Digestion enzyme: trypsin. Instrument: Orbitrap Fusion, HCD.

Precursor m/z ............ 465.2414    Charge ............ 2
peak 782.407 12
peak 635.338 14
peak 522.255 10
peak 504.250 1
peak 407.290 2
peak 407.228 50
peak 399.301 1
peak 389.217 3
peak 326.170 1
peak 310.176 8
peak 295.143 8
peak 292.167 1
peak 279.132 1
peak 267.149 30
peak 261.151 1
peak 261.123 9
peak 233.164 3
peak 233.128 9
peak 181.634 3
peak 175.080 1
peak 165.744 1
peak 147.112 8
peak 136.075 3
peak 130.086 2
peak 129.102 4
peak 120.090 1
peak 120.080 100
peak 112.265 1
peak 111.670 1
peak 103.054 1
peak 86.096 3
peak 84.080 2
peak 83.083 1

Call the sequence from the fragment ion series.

From precursor m/z 465.2414 and charge 2+, the neutral mass comes to 928.468 Da.

Reading from the C-terminal end, the y series starts at water plus a proton (19.018):
y1 147.112: +128.094 = K
y2 310.176: +163.064 = Y
y3 407.228: +97.052 = P
y4 522.255: +115.027 = D
y5 635.338: +113.083 = L/I
y6 782.407: +147.069 = F
Whole peptide (MH+) minus the last y ion: 147.07 = F

Match = FFIDPYK, mass (calc.) = 928.469 Da. The masses do not tell L from I, so that choice is not read from the ladders.

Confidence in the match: almost certain, 99%
Peak annotations: [(147.11, "y1"), (310.18, "y2"), (407.23, "y3"), (522.26, "y4"), (635.34, "y5"), (782.41, "y6"), (295.14, "b2"), (129.10, "y1-H2O"), (130.09, "y1-NH3"), (292.17, "y2-H2O"), (389.22, "y3-H2O"), (267.15, "a2"), (233.13, "int. PY-CO"), (261.12, "int. PY"), (326.17, "int. IDP"), (84.08, "K-NH3 immonium"), (86.10, "L/I immonium"), (120.08, "F immonium"), (136.08, "Y immonium")]